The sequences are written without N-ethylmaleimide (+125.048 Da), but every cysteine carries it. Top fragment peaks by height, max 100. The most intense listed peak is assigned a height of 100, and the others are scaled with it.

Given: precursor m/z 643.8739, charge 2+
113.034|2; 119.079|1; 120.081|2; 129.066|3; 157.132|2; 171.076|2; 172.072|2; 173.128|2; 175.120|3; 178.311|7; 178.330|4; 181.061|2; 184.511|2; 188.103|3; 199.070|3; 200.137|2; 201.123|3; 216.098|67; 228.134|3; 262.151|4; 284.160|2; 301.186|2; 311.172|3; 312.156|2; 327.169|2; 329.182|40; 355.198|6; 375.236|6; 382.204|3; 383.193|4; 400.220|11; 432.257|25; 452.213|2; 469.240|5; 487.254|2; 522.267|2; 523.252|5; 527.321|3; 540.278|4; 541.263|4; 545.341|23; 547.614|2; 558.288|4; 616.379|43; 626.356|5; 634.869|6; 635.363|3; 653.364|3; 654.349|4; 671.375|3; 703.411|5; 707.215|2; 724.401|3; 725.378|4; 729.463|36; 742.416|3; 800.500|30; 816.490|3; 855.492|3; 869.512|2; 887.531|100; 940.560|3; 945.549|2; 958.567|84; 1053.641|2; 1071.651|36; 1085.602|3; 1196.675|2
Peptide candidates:
1. TNLASALALGLSR, 99%
Chemical formula: C55H99N17O18
Theoretical neutral mass: 1285.7354 Da
Precursor error: -1.7 ppm
Bonds covered: 11 of 12
Residues whose order the peaks leave open: T1-N2
Fragment assignments: 173.128 is int. LS-CO, 175.120 is y1, 188.103 is a2, 199.070 is b2-NH3, 201.123 is int. LS, 216.098 is b2, 228.134 is int. NL, 262.151 is y2, 301.186 is a3, 311.172 is b3-H2O, 312.156 is b3-NH3, 329.182 is b3, 375.236 is y3, 383.193 is b4-NH3, 400.220 is b4, 432.257 is y4, 469.240 is b5-H2O, 487.254 is b5, 540.278 is b6-H2O, 541.263 is b6-NH3, 545.341 is y5, 558.288 is b6, 616.379 is y6, 634.869 is p-H2O 2+, 635.363 is p-NH3 2+, 653.364 is b7-H2O, 654.349 is b7-NH3, 671.375 is b7, 724.401 is b8-H2O, 725.378 is b8-NH3, 729.463 is y7, 742.416 is b8, 800.500 is y8, 855.492 is b9, 887.531 is y9, 940.560 is y10-H2O, 958.567 is y10, 1053.641 is y11-H2O, 1071.651 is y11

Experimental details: The study's record names Yarrowia lipolytica and Rhodotorula toruloides. Recorded for this sample: strain: IFO0880; material: cells; method: label-free data-dependent acquisition, Orbitrap Fusion Lumos. Cleaved with trypsin. Fragmentation = HCD.